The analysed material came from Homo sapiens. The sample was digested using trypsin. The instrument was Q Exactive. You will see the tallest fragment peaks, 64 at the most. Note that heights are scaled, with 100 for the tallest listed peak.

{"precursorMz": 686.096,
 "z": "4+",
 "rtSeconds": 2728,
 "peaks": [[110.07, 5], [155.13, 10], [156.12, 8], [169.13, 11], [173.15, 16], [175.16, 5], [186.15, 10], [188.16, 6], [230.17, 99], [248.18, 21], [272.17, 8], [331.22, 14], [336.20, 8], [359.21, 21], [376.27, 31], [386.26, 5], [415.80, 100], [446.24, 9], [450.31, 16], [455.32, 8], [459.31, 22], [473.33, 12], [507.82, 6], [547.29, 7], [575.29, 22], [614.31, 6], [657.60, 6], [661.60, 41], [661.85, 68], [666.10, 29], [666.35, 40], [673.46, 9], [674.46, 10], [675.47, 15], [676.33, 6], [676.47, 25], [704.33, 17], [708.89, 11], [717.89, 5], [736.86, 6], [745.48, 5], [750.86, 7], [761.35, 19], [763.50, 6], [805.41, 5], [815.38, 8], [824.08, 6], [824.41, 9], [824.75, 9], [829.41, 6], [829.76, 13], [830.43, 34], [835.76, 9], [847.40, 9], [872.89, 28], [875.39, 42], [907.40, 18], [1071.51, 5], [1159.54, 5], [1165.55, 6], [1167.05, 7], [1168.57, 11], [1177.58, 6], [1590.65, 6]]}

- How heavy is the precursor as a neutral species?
  Evaluating 4 × (m/z − 1.00728) gives 2740.355 Da.

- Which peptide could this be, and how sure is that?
  [+229.1629]-ESEEGNPVRGSEEDS[+79.9663]PK[+229.1629]K[+229.1629] [0.99]

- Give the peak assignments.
  cleaved tag (230.17), a1 (331.22), b1 (359.21), y1 (376.27), y3 2+ (415.80), b2 (446.24), y4-H3PO4 2+ (450.31), int(PK[+229.1629]) (455.32), y5-H3PO4 2+ (507.82), a3 (547.29), b3 (575.29), b9 2+ (614.31), parent-H3PO4 4+ (661.60), parent-H3PO4 4+ isotope (661.85), a4 (676.33), b4 (704.33), y9-H3PO4 2+ (708.89), b12 2+ (750.86), b5 (761.35), b13 2+ (815.38), a6 (847.40), b14 2+ (872.89), b6 (875.39), b15-H3PO4 2+ (907.40), b8 (1071.51)

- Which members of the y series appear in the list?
  y1 and y3.